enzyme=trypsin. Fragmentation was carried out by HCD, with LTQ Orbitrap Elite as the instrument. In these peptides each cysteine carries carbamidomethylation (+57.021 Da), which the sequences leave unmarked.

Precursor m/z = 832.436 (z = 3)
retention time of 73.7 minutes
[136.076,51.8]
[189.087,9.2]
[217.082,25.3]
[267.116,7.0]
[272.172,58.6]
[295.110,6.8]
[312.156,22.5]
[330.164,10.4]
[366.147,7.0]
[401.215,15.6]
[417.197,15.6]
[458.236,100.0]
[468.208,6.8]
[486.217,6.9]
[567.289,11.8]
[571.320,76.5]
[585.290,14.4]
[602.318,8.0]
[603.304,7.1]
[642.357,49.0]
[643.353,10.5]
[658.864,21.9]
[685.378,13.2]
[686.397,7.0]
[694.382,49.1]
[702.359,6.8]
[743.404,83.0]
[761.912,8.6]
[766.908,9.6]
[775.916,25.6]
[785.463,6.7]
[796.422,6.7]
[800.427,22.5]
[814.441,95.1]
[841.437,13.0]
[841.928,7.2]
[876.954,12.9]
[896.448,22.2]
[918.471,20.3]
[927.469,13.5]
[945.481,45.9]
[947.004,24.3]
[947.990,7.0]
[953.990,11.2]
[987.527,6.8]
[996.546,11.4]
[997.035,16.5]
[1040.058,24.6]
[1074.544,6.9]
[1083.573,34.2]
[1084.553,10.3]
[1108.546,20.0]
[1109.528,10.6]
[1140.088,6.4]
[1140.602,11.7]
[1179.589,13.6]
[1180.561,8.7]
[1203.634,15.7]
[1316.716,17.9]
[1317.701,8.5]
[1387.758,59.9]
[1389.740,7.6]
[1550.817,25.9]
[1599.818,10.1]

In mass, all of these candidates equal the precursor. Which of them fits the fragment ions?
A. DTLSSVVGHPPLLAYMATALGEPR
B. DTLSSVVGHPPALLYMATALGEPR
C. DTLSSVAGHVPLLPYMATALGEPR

Pick A, DTLSSVVGHPPLLAYMATALGEPR. Matched b and y ions: 32 for A, 27 for B and 24 for C.

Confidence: almost certain, 99%
Ions assigned: 136.076: Y immonium, 189.087: a2, 217.082: b2, 267.116: int YM-CO, 272.172: y2, 295.110: int YM, 312.156: b3-H2O, 330.164: b3, 366.147: int AYM, 401.215: y3, 417.197: b4, 458.236: y4, 486.217: b5-H2O, 571.320: y5, 585.290: b6-H2O, 602.318: b12++, 603.304: b6, 642.357: y6, 658.864: b13++, 685.378: b14-H2O++, 694.382: b14++, 702.359: b7, 743.404: y7, 766.908: b15-H2O++, 775.916: b15++, 796.422: y8-H2O, 800.427: y15++, 814.441: y8, 841.437: b16++, 876.954: b17++, 896.448: b9, 918.471: b18-H2O++, 927.469: b18++, 945.481: y9, 947.004: y18++, 953.990: b19-H2O++, 987.527: y19-H2O++, 996.546: y19++, 1040.058: y20++, 1083.573: y21++, 1108.546: y10, 1179.589: y11, 1203.634: b12, 1316.716: b13, 1387.758: b14, 1550.817: b15